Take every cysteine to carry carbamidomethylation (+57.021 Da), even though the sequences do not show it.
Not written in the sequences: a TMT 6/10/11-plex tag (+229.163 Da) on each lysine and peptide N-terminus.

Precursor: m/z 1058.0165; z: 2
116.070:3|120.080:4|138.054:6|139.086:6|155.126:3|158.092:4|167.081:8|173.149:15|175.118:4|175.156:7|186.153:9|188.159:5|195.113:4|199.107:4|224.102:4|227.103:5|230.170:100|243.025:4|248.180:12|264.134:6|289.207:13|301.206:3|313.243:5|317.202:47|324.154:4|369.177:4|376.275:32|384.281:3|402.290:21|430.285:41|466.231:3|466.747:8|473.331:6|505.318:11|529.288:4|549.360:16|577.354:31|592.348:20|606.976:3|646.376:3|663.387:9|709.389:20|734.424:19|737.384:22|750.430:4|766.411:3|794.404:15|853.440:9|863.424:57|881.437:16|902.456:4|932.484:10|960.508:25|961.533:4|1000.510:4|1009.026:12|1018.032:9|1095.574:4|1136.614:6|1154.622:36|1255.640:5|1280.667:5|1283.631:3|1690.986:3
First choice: SLFCGS(ph)PPPEAASEK [very high, 99%]
Molecular formula: C84[13C]8H146N19[15N]2O31PS
Cleavages seen: 12 of 14
Protein: Chloride channel protein 2 (CLCN2, P51788)
Location: 726-740
Taxon: Homo sapiens
Assignments: F immonium (120.08); int(PP) (195.11); int(PE-CO) (199.11); int(PE) (227.10); cleaved tag (230.17); a1 (289.21); b1 (317.20); int(PPE) (324.15); int(PEAA) (369.18); y1 (376.28); a2 (402.29); b2 (430.29); int(PPEAA) (466.23); y2 (505.32); y8++ (529.29); a3 (549.36); b3 (577.35); y3 (592.35); y4 (663.39); a4 (709.39); y5 (734.42); b4 (737.38); a5 (766.41); b5 (794.40); b6-H3PO4 (863.42); precursor-H3PO4++ (1009.03); y9-H2O (1136.61); y9 (1154.62); y11-H3PO4 (1280.67); b10-H3PO4 (1283.63)

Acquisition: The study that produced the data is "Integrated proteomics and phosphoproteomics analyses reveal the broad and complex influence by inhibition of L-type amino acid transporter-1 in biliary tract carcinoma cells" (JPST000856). The material is from Homo sapiens. Conditions of this sample: strain: HuCCT1; material: biliary tract cancer cells; extract: IMAC phosphopeptide enrichment. Digestion enzyme: trypsin. Instrument of acquisition: Q Exactive.